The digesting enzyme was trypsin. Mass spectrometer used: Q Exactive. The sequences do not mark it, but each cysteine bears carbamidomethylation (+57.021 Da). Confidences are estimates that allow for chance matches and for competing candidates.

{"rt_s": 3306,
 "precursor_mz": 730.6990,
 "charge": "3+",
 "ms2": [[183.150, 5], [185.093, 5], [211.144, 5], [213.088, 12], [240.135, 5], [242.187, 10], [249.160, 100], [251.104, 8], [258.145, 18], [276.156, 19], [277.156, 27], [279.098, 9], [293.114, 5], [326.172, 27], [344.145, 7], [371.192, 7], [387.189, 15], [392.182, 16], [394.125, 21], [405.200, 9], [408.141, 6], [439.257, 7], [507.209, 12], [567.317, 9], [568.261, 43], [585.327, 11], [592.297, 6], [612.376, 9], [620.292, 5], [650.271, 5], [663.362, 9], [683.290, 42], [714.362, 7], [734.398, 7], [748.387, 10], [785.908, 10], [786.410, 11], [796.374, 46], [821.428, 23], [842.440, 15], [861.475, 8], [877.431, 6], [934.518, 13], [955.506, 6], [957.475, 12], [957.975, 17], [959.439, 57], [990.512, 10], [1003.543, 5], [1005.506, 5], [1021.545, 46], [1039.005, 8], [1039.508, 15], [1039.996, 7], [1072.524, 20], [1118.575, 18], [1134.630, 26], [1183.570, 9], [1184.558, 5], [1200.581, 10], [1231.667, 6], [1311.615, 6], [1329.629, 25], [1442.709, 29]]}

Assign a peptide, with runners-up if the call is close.
LYDDLKLEQLYLDYEEK - 99%

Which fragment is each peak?
242.187,internal LK
249.160,a2
251.104,internal YD-CO
258.145,y2-H2O
276.156,y2
277.156,b2
279.098,internal YD
293.114,internal YE
344.145,internal DDL
371.192,internal LEQ
387.189,y3-H2O
392.182,b3
394.125,internal YDD
405.200,y3
408.141,internal DYE
507.209,b4
568.261,y4
592.297,a5
620.292,b5
683.290,y5
748.387,b6
785.908,y12^2+
786.410,y12^2+ M+1
796.374,y6
842.440,y13^2+
861.475,b7
957.475,y15^2+
957.975,b15^2+
959.439,y7
990.512,b8
1039.005,y16^2+
1039.508,y16^2+ M+1
1072.524,y8
1118.575,b9
1200.581,y9
1231.667,b10
1311.615,y10-H2O
1329.629,y10
1442.709,y11

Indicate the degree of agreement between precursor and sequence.
Taking 730.6999 as the calculated m/z, the error equals -1.3 ppm.

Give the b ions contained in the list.
b2, b3, b4, b5, b6, b7, b8, b9, b10 and b15.